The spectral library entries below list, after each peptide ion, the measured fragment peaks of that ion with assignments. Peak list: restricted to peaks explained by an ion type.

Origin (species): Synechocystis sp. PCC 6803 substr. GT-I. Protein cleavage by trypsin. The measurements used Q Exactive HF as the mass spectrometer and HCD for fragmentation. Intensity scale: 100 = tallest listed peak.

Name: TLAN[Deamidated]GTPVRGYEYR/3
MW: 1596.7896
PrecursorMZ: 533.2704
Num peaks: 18
136.076 1 imm Y
158.092 2 y_1-NH3
175.119 9 y_1
187.071 1 int. AN[Deamidated]
187.144 83 a_2
215.139 19 b_2
338.182 17 y_2
511.757 2 y_8-NH3++
520.271 4 y_8++
599.304 46 y_10++
648.307 2 y_11-NH3++
656.818 20 y_11++
683.332 2 y_12-H2O++
687.308 2 y_5
692.337 100 y_12++
748.878 5 y_13++
826.384 1 y_6-NH3
1022.512 4 y_8-NH3
ID confidence: 0.99

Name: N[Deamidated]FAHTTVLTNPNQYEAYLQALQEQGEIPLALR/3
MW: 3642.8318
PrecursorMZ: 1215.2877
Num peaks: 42
288.203 8 y_2
313.187 6 int. LQA
340.161 5 int. HTT
359.240 11 y_3
364.150 5 int. YEA
569.377 100 y_5
632.268 5 int. PNQYE
682.462 17 y_6
703.304 5 int. PNQYEA
720.346 6 b_13++
754.351 8 b_7-H2O
772.362 11 b_7
811.504 5 y_7
868.525 30 y_8
885.446 14 b_8
901.921 6 b_16++
968.483 6 b_9-H2O
974.946 4 b_17-NH3++
983.452 5 b_17++
986.492 9 b_9
996.585 23 y_9
1082.529 11 b_10-H2O
1100.536 21 b_10
1125.627 28 y_10
1131.035 5 b_20-NH3++
1139.540 6 b_20++
1140.046 9 b_20++ iso1
1236.661 8 y_11-NH3
1253.686 25 y_11
1366.770 23 y_12
1437.806 23 y_13
1439.681 6 b_13
1548.837 5 y_14-NH3
1565.868 16 y_14
1602.756 6 b_14
1678.957 10 y_15
1731.794 7 b_15
1802.837 10 b_16
1965.890 8 b_17
2078.977 7 b_18
2207.054 4 b_19
2391.167 5 b_21
ID confidence: 0.95